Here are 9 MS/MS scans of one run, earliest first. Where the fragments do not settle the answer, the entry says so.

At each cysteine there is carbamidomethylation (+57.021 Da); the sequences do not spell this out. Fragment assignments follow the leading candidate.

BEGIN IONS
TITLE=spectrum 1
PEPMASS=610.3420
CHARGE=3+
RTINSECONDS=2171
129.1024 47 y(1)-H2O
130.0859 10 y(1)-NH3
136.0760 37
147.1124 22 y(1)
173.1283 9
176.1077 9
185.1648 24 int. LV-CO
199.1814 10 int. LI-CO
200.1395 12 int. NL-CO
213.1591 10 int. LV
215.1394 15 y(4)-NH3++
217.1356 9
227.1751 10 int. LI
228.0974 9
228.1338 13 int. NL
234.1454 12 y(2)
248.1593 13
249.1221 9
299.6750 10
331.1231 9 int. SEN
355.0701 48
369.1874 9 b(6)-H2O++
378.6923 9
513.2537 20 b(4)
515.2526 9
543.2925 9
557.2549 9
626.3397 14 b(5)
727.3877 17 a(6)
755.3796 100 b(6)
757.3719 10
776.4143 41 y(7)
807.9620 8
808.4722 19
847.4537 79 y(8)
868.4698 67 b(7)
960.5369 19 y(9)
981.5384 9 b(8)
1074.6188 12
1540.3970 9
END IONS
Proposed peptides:
1. QRNNLELIASENLVSK via the M+1 peak: secure
Monoisotopic mass: 1826.9850 Da | Intensity explained: 70% | Organism: Anaerostipes caccae

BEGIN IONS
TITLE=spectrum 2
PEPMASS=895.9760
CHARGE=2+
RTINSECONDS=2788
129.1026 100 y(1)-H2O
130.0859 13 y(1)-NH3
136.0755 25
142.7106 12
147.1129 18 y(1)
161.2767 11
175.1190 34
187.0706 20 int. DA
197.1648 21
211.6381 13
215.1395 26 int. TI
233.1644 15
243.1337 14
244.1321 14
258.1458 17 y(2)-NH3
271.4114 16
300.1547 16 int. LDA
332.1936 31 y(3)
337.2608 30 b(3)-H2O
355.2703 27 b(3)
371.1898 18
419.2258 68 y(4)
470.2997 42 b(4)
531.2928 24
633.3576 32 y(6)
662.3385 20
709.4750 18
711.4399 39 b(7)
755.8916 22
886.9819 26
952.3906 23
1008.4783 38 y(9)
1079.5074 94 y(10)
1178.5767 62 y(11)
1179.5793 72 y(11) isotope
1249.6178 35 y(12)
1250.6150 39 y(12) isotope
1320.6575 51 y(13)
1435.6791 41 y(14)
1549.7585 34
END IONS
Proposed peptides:
1. KLLDAAVADMETISGQK via the M+1 peak: secure
Monoisotopic mass: 1788.9292 Da | Intensity explained: 72% | Organism: Anaerostipes caccae

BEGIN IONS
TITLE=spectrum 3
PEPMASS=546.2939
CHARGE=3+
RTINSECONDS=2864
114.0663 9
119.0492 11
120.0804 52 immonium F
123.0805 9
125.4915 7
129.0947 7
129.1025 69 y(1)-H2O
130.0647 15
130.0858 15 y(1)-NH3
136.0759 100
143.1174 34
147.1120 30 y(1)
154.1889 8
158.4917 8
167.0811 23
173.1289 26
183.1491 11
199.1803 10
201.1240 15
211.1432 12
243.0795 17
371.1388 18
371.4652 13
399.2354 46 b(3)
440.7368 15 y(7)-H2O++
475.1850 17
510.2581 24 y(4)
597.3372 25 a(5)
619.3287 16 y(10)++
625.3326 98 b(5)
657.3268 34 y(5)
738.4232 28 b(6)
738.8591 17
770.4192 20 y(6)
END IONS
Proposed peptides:
1. RLEPEIQLFSFEK via the M+1 peak: favoured
2. RLEPEIQ[Deamidated]LFSFEK: outside chance
Deamidation and a 13C precursor both add about 1 Da.
Organism: Anaerostipes caccae

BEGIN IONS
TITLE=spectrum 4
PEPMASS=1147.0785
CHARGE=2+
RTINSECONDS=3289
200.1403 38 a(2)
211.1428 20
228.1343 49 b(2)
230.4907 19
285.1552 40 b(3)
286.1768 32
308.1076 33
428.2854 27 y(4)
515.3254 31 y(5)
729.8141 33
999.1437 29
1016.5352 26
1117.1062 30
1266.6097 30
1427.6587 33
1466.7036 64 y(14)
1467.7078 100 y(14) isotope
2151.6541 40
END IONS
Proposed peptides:
1. NIGIEQAVSEYTGLDADSPIAK via the M+2 peak: uncertain

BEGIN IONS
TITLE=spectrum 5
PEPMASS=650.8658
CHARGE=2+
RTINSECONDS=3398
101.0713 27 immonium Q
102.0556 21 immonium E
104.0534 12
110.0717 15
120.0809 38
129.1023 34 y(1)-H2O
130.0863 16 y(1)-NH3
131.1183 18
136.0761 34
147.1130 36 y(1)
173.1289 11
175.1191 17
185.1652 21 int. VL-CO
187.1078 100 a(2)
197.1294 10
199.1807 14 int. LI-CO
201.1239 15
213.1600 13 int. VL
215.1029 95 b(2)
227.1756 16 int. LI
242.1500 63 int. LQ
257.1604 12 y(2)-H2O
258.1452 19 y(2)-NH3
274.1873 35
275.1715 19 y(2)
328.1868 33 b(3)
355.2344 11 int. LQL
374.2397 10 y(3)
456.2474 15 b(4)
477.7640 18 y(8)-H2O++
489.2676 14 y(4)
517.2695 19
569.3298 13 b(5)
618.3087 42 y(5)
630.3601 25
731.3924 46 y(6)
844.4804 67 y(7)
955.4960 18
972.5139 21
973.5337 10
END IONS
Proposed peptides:
1. DVLQLIEDVQK via the M+1 peak: secure
Monoisotopic mass: 1298.7082 Da | Intensity explained: 72% | Organism: Anaerostipes caccae

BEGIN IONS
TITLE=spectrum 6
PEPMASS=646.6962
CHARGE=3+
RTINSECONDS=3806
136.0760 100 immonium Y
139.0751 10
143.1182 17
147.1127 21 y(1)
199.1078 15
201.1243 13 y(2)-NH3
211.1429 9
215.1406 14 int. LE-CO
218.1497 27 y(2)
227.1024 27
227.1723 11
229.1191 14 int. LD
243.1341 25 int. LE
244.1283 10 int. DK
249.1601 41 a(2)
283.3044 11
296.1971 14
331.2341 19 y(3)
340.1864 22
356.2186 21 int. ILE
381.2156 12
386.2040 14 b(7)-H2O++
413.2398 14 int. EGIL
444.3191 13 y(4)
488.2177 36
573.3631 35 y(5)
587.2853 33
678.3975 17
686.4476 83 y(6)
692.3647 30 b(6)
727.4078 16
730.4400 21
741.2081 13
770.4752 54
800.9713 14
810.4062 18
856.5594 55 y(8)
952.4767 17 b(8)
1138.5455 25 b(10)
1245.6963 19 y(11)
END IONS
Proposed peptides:
1. YLDKTAPYEGILELLAK via the M+1 peak: secure
Monoisotopic mass: 1936.0557 Da | Intensity explained: 62% | Organism: Anaerostipes caccae

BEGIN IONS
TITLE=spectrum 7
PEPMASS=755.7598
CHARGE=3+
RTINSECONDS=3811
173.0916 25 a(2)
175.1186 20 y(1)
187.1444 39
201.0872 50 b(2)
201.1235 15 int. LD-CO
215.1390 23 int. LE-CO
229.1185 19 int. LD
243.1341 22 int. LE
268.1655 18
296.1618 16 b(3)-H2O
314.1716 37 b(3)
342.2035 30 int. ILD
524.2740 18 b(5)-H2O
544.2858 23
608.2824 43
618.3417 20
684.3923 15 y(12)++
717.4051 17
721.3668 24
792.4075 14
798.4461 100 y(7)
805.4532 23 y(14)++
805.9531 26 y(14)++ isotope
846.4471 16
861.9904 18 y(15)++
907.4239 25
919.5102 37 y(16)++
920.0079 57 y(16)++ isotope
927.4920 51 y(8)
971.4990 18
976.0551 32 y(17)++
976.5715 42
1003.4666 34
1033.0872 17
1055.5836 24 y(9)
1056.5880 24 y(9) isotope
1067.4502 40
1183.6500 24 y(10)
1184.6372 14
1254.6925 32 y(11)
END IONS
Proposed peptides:
1. EAILDILELAQKEPALNVER via the M+1 peak: secure
Monoisotopic mass: 2263.2424 Da | Intensity explained: 65% | Organism: Anaerostipes caccae

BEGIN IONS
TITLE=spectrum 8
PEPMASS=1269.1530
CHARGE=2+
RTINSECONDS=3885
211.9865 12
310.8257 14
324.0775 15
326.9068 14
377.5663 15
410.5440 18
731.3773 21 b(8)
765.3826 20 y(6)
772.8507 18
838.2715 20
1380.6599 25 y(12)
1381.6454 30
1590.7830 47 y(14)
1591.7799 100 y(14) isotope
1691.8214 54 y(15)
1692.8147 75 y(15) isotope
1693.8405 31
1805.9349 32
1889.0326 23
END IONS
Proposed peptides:
1. VVVTGM[Oxidation]GAITPIGNSVEEFWDGIK via the M+2 peak: uncertain

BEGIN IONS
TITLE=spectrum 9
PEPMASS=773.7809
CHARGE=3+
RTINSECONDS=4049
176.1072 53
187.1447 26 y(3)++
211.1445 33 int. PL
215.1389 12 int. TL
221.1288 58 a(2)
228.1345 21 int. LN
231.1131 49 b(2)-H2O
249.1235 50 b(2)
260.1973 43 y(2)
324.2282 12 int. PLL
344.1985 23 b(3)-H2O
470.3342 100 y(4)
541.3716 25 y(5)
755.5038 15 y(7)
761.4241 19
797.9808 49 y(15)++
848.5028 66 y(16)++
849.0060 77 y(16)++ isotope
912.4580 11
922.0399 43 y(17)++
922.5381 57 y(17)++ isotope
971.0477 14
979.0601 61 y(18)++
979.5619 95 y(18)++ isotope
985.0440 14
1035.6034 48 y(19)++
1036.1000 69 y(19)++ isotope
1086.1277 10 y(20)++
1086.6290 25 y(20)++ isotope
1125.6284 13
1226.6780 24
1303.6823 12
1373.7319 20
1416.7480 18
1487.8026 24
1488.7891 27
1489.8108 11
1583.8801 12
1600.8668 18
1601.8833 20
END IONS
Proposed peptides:
1. FTLNFTGAVIRDDLTIAPLLK via the M+1 peak: secure
Monoisotopic mass: 2317.3046 Da | Intensity explained: 78% | Organism: Anaerostipes caccae

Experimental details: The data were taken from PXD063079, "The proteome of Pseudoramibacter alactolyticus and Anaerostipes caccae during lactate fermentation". Organisms in this study: Anaerostipes caccae and Pseudoramibacter alactolyticus. Sample details: material: cells; time: mid-exponential phase. Proteolysis was carried out with trypsin. Instrument and fragmentation method: Q Exactive, HCD.